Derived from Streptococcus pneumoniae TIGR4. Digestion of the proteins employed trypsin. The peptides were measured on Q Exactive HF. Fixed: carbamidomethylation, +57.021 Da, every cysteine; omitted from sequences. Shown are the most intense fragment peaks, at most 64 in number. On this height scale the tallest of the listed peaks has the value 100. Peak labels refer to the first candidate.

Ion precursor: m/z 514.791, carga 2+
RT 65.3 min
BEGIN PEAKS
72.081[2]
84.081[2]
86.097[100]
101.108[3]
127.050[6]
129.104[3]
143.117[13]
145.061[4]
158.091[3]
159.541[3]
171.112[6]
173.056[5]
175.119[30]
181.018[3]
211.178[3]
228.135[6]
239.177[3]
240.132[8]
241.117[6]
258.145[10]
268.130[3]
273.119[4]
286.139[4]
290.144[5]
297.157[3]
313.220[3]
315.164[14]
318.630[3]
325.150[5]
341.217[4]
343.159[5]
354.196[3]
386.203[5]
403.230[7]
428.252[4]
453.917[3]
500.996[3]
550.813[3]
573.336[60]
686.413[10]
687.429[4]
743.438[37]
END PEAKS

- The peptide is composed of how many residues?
  10 residues in total.

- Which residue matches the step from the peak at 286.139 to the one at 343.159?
  The spacing of 57.020 matches glycine (G), whose residue mass is 57.021.

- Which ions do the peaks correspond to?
  86.097 is imm. L/I, 143.117 is int. GI-28, 145.061 is a2, 158.091 is y1-17, 171.112 is int. GI, 173.056 is b2, 175.119 is y1, 228.135 is int. GIG, 258.145 is a3, 268.130 is b3-18, 273.119 is y2-17, 286.139 is b3, 290.144 is y2, 315.164 is a4, 325.150 is b4-18, 341.217 is int. GIGI, 343.159 is b4, 386.203 is y3-17, 403.230 is y3, 573.336 is y5, 686.413 is y6, 743.438 is y7

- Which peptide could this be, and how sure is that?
  N(deam)GIGIGLIDR
Assignment confidence: confident